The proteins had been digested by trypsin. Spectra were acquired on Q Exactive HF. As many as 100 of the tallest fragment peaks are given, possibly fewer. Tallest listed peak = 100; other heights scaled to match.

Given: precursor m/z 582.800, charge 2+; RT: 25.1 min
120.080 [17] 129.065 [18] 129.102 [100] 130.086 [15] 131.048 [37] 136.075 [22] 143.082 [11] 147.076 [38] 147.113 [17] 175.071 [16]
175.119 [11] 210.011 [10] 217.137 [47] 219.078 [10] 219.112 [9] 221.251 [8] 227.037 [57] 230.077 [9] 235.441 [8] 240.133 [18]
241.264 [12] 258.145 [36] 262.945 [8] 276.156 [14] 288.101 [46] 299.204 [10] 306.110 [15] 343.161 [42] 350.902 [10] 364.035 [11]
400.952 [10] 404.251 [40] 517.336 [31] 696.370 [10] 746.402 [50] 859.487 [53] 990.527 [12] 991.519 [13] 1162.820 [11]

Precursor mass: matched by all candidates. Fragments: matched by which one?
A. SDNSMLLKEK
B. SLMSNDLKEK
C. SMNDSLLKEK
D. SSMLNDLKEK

Answer: D, SSMLNDLKEK. Matching b and y ions: 4 for A, 5 for B, 5 for C and 9 for D.

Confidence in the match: confident
Explained peaks: 129.102 = y1-H2O; 130.086 = y1-NH3; 147.076 = a2; 147.113 = y1; 175.071 = b2; 219.078 = int. SM; 230.077 = int. ND; 258.145 = y2-H2O; 276.156 = y2; 288.101 = b3-H2O; 306.110 = b3; 343.161 = int. LND; 404.251 = y3; 517.336 = y4; 746.402 = y6; 859.487 = y7; 990.527 = y8